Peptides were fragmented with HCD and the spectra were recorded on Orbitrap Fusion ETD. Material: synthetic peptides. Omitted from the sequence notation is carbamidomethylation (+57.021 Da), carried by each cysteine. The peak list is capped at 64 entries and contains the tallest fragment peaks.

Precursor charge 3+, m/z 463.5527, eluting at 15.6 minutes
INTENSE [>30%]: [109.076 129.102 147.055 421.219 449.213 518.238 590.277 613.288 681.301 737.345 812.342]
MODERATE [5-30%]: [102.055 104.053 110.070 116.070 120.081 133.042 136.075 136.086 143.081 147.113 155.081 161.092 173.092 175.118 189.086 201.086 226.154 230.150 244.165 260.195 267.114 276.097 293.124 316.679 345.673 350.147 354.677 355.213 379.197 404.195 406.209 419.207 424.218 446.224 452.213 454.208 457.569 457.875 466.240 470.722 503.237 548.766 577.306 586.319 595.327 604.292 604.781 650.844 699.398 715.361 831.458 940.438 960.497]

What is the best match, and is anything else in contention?
1) [Delta:H(2)C(2)]-HEGVKMYNCPK 85%

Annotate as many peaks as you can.
102.055: immonium E; 104.053: immonium M; 110.070: immonium H; 129.102: y1-H2O+; 133.042: immonium C(cam); 136.075: immonium Y; 136.086: a1+; 147.113: y1+; 226.154: y2-H2O+; 244.165: y2+; 293.124: b2+; 345.673: b6-H2O++; 350.147: b3+; 354.677: b6++; 404.195: y3+; 421.219: a4+; 449.213: b4+; 457.875: p-NH3+++; 470.722: y7++; 518.238: y4+; 548.766: y9++; 577.306: b5+; 613.288: y10++; 681.301: y5+; 812.342: y6+; 940.438: y7+

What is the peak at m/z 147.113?
The identity of the m/z 147.113 peak is y1+: the last residue (K), charge 1+.

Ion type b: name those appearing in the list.
b2, b3, b4, b5 and b6.

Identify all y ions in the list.
y1, y2, y3, y4, y5, y6, y7, y9 and y10.